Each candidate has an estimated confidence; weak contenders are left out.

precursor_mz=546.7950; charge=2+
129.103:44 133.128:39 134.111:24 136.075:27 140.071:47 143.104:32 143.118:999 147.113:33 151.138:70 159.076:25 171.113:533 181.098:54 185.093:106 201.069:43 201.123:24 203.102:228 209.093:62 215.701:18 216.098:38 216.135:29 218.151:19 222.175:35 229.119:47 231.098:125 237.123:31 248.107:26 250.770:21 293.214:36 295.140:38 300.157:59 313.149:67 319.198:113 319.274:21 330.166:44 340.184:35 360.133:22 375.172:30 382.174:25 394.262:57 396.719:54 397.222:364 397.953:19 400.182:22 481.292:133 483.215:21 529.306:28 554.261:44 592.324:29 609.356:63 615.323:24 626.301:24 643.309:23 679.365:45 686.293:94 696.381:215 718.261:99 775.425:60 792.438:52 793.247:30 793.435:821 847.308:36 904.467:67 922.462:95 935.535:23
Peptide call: GLEPSQSTAAK[Label:2H(4)] (prob. 99%)
Modifications: a SILAC label on K11; Calculated mass: 1091.5761 Da; Backbone bonds with an ion: 9 of 10; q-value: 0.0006; Source protein: ATP-dependent RNA helicase DDX24 (DDX24, Q9GZR7); Location: 162-172
Peak annotations: y1-H2O (133.128); y1-NH3 (134.111); a2 (143.118); y1 (151.138); b2 (171.113); int. PS (185.093); int. SQ (216.098); y2 (222.175); y3 (293.214); int. PSQ-H2O (295.140); b3 (300.157); int. PSQ (313.149); y7-NH3++ (340.184); y4 (394.262); y8++ (397.222); int. PSQS (400.182); y5 (481.292); y6-NH3 (592.324); y6 (609.356); y7-NH3 (679.365); y7 (696.381); y8-H2O (775.425); y8 (793.435); y9-H2O (904.467)

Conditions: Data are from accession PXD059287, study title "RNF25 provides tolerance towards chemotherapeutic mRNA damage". The sample was sourced from Homo sapiens. Recorded for this sample: strain: HAP1; material: cells; dose: 5 µM; time: 4 hours; extract: diGly (ubiquitin remnant) peptide enrichment. enzyme=trypsin. MS2 spectra: HCD, acquired on Q Exactive Plus.